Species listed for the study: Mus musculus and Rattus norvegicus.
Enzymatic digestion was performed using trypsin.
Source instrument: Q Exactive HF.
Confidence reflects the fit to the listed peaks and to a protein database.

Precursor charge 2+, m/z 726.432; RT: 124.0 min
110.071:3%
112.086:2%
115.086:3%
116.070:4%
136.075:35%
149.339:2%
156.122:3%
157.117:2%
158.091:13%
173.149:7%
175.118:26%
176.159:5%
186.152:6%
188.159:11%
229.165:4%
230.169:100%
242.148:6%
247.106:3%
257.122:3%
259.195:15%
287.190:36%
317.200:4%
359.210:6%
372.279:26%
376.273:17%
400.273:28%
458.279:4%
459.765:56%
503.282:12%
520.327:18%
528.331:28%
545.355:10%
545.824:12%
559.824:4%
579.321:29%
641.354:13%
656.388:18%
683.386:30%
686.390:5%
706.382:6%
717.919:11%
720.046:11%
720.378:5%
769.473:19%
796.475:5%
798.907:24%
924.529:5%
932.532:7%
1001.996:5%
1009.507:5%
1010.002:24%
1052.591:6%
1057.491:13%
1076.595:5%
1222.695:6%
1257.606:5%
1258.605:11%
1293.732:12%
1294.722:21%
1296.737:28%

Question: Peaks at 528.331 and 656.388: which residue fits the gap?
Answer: The spacing comes out at 128.057. That corresponds to glutamine (Q), residue mass 128.059.

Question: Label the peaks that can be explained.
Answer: 376.27 -> y1; 520.33 -> y3; 683.39 -> y4; 796.48 -> y5; 924.53 -> y6; 1052.59 -> y7; 287.19 -> b1; 400.27 -> b2; 528.33 -> b3; 656.39 -> b4; 769.47 -> b5; 932.53 -> b6; 1076.60 -> b8; 259.20 -> a1; 372.28 -> a2; 717.92 -> p-17^2+; 136.08 -> immonium Y; 230.17 -> whole tag

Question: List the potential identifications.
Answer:
#1 [+229.1629]-GIQQLYGSK[+229.1629] (confident, 99%)